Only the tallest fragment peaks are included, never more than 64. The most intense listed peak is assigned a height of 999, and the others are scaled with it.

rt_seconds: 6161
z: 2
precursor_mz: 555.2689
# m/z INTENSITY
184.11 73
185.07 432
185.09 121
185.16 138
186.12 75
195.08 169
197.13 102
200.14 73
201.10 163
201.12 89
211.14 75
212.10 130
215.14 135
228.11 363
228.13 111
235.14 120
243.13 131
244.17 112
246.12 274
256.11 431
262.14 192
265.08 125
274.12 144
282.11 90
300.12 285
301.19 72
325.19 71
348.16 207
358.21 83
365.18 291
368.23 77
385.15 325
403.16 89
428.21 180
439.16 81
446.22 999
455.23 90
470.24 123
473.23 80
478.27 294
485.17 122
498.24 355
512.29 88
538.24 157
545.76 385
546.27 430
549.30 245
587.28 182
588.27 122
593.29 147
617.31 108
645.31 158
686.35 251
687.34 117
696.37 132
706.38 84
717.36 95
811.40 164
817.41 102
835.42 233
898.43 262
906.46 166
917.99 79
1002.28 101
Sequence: NPSDFALW(diox)K
Confidence in the match: fairly confident, 90%
PTMs: dioxidation on W8
Molecular formula: C51H72N12O16
Calculated mass: 1108.5189 Da
Precursor error: +3.9 ppm
Matched intensity: 24%
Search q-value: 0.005
Protein match: Cysteine--tRNA ligase (cysS, Q8KAK2)
Protein positions: 193-201
Neutral mass: 1108.523 Da
Matched peaks:
a2 184.11
b2-NH3 195.08
b2 212.10
b3-NH3 282.11
int(PSD) 300.12
y2-NH3 348.16
y2 365.18
y3 478.27
precursor-H2O++ 546.27
y4 549.30
y5 696.37
y6 811.40
y7 898.43

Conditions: The specimen is from Chlorobaculum tepidum TLS. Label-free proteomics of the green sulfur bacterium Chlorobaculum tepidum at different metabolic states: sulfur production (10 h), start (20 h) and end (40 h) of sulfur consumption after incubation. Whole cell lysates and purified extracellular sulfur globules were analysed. The sample: material: whole cell lysate; time: 40 hours post incubation. Proteolytic enzyme: trypsin. Fragmentation: HCD.